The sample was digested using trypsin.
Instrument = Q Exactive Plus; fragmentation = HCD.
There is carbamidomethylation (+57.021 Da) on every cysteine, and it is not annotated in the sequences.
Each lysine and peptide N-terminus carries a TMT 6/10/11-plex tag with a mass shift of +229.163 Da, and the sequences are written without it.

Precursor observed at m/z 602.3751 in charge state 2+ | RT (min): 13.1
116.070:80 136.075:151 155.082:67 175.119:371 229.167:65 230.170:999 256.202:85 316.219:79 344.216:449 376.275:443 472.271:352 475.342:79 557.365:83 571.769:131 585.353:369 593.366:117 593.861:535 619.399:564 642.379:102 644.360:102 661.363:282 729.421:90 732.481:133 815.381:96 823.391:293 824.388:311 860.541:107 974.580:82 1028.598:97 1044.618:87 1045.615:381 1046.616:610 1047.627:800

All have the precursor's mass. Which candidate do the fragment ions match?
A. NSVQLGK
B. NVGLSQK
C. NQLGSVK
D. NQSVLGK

C: NQLGSVK. In terms of matched b and y ions, the counts are 3 for A, 3 for B, 10 for C and 5 for D.

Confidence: 0.99
Annotation:
mz,ion
230.170,intact tag
316.219,a1
344.216,b1
376.275,y1
472.271,b2
475.342,y2
557.365,a3
585.353,b3
593.366,prec-H2O++
593.861,prec-NH3++
619.399,y4
642.379,b4
729.421,b5
732.481,y5
860.541,y6